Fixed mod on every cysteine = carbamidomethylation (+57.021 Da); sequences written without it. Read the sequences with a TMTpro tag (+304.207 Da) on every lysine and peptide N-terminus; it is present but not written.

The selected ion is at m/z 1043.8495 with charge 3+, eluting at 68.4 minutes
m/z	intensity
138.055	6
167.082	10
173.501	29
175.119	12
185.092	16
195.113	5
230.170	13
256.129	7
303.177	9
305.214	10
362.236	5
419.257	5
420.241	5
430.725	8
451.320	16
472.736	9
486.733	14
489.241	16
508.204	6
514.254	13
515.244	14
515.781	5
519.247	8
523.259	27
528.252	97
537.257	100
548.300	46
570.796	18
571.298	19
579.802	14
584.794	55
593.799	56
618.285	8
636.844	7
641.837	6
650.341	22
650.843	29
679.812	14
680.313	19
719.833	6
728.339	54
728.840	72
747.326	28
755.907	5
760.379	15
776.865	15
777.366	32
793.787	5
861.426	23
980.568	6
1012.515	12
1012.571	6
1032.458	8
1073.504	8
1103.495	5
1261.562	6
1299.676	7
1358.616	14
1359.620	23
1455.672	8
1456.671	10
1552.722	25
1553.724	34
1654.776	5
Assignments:
m/z 175.12: y1
m/z 303.18: y3
m/z 489.24: y5
m/z 618.29: y6
m/z 747.33: y7
m/z 1032.46: y10
m/z 1103.50: y11
m/z 1261.56: y13
m/z 1358.62: y14
m/z 679.81: y14^2
m/z 1455.67: y15
m/z 728.34: y15^2
m/z 1552.72: y16
m/z 776.87: y16^2
m/z 362.24: b1
m/z 419.26: b2
m/z 548.30: b3
m/z 760.38: b5
m/z 1073.50: b8-64
m/z 1299.68: b10-64
m/z 256.13: internal-PGT
m/z 305.21: whole tag
m/z 680.31: y14^2+i
m/z 728.84: y15^2+i
m/z 1456.67: y15+i
m/z 1553.72: y16+i
Proposed peptide: GGEPDM(+15.99)ETLILTPPPGTAGLDEEGEAGR
Estimated probability: 99%
Chemical formula: C126[13C]7H214N32[15N]2O50S
Monoisotopic mass: 3128.5144 Da
Mass error: +3.9 ppm
Protein match: Apical junction component 1 homolog (Ajm1, D3ZTF0)
Organism: Rattus norvegicus
Observed mass: 3128.527 Da
Order taken from the database: P4-D5, M6-T12, G16-T17, G19-D21, G24-E25, A26-G27

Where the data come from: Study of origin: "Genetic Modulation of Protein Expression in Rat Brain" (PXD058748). This sample is of Rattus norvegicus origin. Conditions of this sample: material: whole brain. Proteolysis was carried out with trypsin. Which instrument and fragmentation? Orbitrap Fusion and HCD.